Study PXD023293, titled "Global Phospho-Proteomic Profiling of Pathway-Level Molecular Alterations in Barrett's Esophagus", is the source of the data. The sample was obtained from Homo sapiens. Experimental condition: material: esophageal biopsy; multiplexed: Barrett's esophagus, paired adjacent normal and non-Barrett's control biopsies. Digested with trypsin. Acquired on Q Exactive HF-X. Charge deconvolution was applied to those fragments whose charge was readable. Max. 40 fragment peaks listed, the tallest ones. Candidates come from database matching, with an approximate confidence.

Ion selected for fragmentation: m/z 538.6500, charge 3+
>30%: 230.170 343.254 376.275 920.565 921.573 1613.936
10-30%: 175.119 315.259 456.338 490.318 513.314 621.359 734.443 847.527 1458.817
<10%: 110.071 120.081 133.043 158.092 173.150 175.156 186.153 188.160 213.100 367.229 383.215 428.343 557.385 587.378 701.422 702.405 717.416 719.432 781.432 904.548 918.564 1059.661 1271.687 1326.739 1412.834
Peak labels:
mz,ion
175.119,y1 +R
513.314,y4 +PQL
1271.687,y10
343.254,b1 +(+229.16)-L
456.338,b2 +L
557.385,b3 +T
717.416,b4 +C(+57.02)
1326.739,b9
158.092,y1-NH3
781.432,y6-NH3
315.259,a1
428.343,a2
1613.936,precursor
133.043,Imm-C(cam)
230.170,whole tag
Candidate: (+229.16)-LLTC(+57.02)VERPQLR [very high]
Calculated mass: 1612.9286 Da
Explained intensity: 46%
Cleavages seen: 7 of 10
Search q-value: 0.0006
Source protein: Serine/threonine-protein phosphatase 6 regulatory subunit 1 (PPP6R1, Q9UPN7)
Position in protein: 169-179
Protein's organism: Homo sapiens
Order taken from the database: V5-R7, P8-Q9